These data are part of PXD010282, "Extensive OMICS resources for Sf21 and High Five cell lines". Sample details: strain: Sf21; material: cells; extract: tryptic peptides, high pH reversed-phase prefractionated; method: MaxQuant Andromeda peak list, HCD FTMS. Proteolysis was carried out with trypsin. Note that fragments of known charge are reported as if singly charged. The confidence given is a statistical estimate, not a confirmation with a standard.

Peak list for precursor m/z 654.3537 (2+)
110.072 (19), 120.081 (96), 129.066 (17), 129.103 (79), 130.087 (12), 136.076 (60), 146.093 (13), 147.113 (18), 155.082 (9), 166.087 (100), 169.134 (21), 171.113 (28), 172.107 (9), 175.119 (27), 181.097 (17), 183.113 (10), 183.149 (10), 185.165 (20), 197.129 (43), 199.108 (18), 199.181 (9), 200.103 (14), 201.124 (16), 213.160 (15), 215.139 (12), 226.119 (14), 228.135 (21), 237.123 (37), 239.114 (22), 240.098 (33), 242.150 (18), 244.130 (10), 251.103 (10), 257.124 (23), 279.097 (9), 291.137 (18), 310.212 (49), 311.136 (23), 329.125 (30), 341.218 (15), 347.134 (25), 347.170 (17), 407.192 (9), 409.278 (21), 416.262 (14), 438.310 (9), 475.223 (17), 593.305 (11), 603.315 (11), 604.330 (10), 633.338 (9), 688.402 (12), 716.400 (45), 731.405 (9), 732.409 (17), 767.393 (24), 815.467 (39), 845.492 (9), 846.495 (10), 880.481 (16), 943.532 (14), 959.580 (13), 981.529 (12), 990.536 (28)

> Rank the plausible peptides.
YDKPVLVQQAF [almost certain, 99%]

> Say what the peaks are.
imm(F) (120.081) | imm(Y) (136.076) | y1 (166.087) | y2 (237.123) | a2 (251.103) | b2 (279.097) | internal-PVL (310.212) | internal-LVQ (341.218) | y3-H2O (347.170) | b3 (407.192) | internal-KPVL (438.310) | b5 (603.315) | a6 (688.402) | b6 (716.400) | b7 (815.467) | b8 (943.532)

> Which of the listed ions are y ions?
y1 and y2.

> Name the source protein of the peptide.
Dolichyl-diphosphooligosaccharide--protein glycosyltransferase subunit 2 (SFRICE_017596, A0A2H1W5E4, Spodoptera frugiperda), residues 416 to 426; it is shared, with other genes numbering 1.

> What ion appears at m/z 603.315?
Ion: b5. m/z: 603.315. Corresponds to the first 5 residues (YDKPV), charge 1+.

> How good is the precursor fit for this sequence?
The expected m/z is 654.3533, making the error +0.5 ppm.